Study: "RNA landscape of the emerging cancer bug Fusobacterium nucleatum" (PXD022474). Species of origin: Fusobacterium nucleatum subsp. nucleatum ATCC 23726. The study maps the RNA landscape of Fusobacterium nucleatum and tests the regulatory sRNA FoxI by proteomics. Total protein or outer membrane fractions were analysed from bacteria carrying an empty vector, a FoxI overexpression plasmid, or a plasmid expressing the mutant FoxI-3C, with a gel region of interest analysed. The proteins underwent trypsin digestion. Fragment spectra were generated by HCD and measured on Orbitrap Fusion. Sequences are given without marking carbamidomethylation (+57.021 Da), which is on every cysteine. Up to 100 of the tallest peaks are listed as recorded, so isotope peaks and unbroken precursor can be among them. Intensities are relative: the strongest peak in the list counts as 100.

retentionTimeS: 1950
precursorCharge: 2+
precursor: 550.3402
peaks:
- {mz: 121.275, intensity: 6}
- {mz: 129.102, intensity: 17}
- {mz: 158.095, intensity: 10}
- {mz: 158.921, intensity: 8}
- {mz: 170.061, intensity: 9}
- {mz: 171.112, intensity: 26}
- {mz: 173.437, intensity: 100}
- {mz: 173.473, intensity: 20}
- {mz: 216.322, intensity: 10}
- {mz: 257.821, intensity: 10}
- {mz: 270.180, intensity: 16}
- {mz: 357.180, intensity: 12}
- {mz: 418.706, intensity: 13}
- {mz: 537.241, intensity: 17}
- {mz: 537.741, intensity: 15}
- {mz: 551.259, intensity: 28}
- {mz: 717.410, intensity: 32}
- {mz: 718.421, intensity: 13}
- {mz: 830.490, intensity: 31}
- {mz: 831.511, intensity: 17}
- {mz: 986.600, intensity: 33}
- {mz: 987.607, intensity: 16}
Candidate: IGVIENLLTK
Est. probability: 90%
Other possibilities: none
Mods: none | Theoretical neutral mass: 1098.6649 Da | Precursor mass error: +0.9 ppm | Cleavages seen: 3 of 9 | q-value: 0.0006 | Species: Fusobacterium nucleatum | Observed mass: 1098.666 Da
Peaks accounted for:
129.102: y1-H2O
171.112: b2
270.180: b3
717.410: y6
830.490: y7